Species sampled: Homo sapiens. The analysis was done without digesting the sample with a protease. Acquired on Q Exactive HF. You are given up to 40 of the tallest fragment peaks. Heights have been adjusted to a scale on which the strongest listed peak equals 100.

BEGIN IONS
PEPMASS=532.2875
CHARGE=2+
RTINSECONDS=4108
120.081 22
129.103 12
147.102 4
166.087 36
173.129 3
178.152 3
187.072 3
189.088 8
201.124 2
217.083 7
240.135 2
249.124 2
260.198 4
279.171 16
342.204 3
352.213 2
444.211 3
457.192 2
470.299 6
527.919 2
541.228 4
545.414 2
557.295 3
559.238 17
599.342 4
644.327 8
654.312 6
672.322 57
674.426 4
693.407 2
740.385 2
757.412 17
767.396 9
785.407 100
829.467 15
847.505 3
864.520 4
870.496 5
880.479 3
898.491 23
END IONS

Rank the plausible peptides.
GEEKDIIIF
Est. probability: 0.99

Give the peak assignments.
F immonium at 120.081, y1 at 166.087, b2 at 187.072, y2 at 279.171, int DII at 342.204, b4 at 444.211, int KDII at 470.299, b5-H2O at 541.228, b5 at 559.238, a6 at 644.327, b6-H2O at 654.312, b6 at 672.322, a7 at 757.412, b7-H2O at 767.396, b7 at 785.407, a8 at 870.496, b8-H2O at 880.479, b8 at 898.491